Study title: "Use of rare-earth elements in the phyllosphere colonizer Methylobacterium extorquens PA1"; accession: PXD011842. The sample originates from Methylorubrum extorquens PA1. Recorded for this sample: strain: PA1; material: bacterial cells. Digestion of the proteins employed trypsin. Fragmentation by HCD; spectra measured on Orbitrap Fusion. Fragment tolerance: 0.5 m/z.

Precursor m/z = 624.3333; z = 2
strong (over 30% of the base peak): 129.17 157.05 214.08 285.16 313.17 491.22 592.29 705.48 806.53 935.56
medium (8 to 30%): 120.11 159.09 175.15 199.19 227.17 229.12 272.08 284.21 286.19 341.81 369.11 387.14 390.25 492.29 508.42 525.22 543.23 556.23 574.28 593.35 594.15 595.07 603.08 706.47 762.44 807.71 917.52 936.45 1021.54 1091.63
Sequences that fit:
1. (carb)-LGVETLTTTNR: 90%
Explained intensity: 80%; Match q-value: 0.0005; Precursor neutral mass: 1246.652 Da; Residues the ladder does not order: T9-N10
Assigned peaks: 175.15 y1; 390.25 y3; 491.22 y4; 592.29 y5; 705.48 y6; 806.53 y7; 935.56 y8; 1091.63 y10; 157.05 b1; 214.08 b2; 313.17 b3; 543.23 b5; 272.08 y2-NH3; 574.28 y5-H2O; 917.52 y8-H2O; 525.22 b5-H2O; 129.17 a1; 285.16 a3; 492.29 y4+i; 593.35 y5+i; 706.47 y6+i; 807.71 y7+i; 936.45 y8+i